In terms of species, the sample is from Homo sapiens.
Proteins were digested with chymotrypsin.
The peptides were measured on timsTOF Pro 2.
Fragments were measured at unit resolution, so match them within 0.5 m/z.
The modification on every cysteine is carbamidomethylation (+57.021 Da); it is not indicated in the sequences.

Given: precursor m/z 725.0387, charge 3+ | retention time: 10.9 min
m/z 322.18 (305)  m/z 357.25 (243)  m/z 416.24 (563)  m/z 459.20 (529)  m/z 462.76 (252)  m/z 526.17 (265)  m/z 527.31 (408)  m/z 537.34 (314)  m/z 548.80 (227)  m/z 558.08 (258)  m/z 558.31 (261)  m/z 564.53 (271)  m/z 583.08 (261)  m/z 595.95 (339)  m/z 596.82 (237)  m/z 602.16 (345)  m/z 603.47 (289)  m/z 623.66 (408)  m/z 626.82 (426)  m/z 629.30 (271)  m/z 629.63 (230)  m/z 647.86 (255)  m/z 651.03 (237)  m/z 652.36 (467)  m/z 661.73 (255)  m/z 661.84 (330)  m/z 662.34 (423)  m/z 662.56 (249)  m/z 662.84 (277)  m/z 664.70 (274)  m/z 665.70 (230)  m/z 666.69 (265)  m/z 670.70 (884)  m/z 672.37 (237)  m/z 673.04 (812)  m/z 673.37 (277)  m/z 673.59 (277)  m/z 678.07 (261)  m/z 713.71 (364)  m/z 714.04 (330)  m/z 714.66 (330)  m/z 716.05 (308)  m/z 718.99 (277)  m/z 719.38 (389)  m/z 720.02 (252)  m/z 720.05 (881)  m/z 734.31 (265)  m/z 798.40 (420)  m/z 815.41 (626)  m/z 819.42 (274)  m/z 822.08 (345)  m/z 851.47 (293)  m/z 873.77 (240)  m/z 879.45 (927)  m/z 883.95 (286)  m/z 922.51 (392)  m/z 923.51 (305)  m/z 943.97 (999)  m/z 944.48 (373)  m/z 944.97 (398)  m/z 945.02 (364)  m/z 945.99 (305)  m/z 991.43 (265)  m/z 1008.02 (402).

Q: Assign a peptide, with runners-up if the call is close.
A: SAKEKGKFEDMAKADKARY, probability 99%

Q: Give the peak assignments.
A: {"416.24": "b4", "527.31": "y9^2", "537.34": "y4", "652.36": "y5", "661.84": "b12^2", "719.38": "precursor-18^3", "815.41": "y14^2", "851.47": "y7", "879.45": "y15^2", "922.51": "y8", "943.97": "y16^2", "1008.02": "y17^2"}

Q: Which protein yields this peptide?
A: High mobility group protein B1 (HMGB1, P09429), residues 53 to 71.

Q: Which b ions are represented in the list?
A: b4 and b12.

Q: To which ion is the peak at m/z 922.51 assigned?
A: That's y8 at m/z 922.51, in other words the last 8 residues (AKADKARY), charge 1+.

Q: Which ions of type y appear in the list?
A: y4, y5, y7, y8, y9, y14, y15, y16 and y17.